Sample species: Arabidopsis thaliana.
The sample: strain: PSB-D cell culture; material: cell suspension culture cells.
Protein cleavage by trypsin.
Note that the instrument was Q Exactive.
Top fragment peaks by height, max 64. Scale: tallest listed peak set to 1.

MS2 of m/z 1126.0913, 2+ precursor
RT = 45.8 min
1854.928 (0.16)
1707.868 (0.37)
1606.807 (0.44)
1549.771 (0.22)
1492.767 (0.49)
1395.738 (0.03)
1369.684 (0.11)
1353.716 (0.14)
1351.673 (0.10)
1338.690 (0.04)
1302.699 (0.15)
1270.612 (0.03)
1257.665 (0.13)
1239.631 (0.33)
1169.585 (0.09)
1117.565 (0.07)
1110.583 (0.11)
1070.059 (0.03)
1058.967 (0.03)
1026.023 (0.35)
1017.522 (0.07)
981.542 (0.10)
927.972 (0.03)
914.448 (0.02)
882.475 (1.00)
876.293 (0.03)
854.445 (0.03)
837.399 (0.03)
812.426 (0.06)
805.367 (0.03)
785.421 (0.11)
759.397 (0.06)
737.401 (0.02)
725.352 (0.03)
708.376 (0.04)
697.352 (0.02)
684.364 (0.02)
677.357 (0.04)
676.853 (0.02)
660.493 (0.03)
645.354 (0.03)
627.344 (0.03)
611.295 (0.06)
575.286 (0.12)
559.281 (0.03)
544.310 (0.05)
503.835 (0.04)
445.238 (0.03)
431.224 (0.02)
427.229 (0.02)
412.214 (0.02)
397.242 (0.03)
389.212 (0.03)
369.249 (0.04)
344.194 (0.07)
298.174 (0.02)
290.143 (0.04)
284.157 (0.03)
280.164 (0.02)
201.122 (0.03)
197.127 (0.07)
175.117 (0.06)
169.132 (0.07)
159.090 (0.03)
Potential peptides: {"LSPVFTGGPGVEEVPPIWVDR": "99%"}
PTMs: none
Formula: C105H159N25O30
Error: -0.2 ppm
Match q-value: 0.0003
Neutral mass: 2250.168 Da
Ion assignments:
y7 882.475
y13 1492.767
y15 1606.807
y16 1707.868
y19 2+ 1026.023
y10 1239.631
y14 1549.771
y17 1854.928
y4 575.286
b14 1369.684
y6 785.421
y9 1110.583
b14-H2O 1351.673
y8 981.542
int PVF 344.194
y19-NH3 2+ 1017.522
int PV-CO 169.132
precursor-NH3 2+ 1117.565
int PV 197.127
y1 175.117
b8 759.397
int PGVEEV 611.295
b5 544.310
y11 1338.690
y2 290.143
a4 369.249
y3 389.212
b13 1270.612
int SPV 284.157
b4 397.242
y17 2+ 927.972
y16 2+ 854.445
b6 645.354
b6-H2O 627.344
int PVFTGG 559.281
b2 201.122
imm W 159.090
int PVFT 445.238
int SPVF 431.224
b3-H2O 280.164
b7-H2O 684.364
b3 298.174